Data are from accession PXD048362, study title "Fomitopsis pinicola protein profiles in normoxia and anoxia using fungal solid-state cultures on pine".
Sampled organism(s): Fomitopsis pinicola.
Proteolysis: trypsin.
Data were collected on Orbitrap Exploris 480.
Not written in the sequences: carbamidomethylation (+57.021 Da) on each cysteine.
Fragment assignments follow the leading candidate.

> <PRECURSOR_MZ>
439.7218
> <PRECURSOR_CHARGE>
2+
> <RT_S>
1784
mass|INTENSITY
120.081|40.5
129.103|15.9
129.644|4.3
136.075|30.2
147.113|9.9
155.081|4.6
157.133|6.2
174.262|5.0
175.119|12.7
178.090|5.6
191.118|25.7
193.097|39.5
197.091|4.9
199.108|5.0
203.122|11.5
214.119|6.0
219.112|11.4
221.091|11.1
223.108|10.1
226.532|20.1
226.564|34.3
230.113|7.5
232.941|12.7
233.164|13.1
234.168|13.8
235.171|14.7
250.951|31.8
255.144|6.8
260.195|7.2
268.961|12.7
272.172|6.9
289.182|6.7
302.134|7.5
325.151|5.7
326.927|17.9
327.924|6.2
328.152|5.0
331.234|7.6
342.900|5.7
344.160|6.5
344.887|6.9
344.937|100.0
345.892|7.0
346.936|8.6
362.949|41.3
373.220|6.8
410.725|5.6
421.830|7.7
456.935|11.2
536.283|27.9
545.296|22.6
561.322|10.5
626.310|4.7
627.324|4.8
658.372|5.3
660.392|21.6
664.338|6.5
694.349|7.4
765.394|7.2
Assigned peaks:
136.08 immonium Y
536.28 y4
175.12 y1
765.39 y6
272.17 y2
373.22 y3
255.14 y2-NH3
664.34 y5
325.15 b3-H2O
197.09 b2-H2O
Proposed peptide: (+42.01)-ATQYTPR 0.90
Modified residues: acetylation on the N-terminus | Chemical formula: C38H59N11O13 | Bond coverage: 6 of 6 | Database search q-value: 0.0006 | Protein: Inorganic pyrophosphatase (FOMPIDRAFT_90256, S8FTS9) | Location: 2-8